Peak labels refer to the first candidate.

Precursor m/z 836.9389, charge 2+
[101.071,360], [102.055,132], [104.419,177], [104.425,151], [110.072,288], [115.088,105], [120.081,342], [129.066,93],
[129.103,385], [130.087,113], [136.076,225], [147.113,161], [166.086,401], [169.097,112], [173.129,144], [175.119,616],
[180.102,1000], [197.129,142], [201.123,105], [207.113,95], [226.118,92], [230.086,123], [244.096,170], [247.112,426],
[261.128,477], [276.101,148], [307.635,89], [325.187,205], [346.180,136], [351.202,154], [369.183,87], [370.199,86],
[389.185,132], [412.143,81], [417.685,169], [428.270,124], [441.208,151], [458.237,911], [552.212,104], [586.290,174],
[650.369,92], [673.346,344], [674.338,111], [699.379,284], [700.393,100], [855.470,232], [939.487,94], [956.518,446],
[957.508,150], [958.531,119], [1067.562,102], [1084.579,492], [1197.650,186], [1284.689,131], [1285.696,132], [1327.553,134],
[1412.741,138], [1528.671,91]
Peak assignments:
175.12: y1 +R
458.24: y4 +PGE
586.29: y5 +Q
699.38: y6 +L
855.47: y8 +GV
956.52: y9 +T
1084.58: y10 +Q
1197.65: y11 +I
1284.69: y12 +S
1412.74: y13 +Q
261.13: b2 +LM[Oxidation]
389.19: b3 +Q
441.21: y4-NH3
939.49: y9-NH3
1067.56: y10-NH3
197.13: b2-CH4SO
325.19: b3-CH4SO
101.07: imm. Q
102.06: imm. E
1285.70: y12 M+1
Best hit: LM[Oxidation]QSIQTGVLQPGER, 99%
Modifications: oxidation on M2
Molecular formula: C70H121N21O24S
Theoretical neutral mass: 1671.8614 Da
Precursor mass error: +1.1 ppm
Bond coverage: 10 of 14
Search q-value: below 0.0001
Neutral mass: 1671.863 Da
Order taken from the database: L1-M2, G8-V9, P12-E14

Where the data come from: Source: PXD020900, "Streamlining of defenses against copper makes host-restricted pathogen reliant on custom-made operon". Biological source: Bordetella bronchiseptica. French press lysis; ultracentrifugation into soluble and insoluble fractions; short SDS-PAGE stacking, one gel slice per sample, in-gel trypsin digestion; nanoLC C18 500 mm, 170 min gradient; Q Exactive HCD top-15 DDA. Sample details: material: cells; medium: Stainer-Scholte medium. Proteolysis was carried out with trypsin. The instrument used was Q Exactive.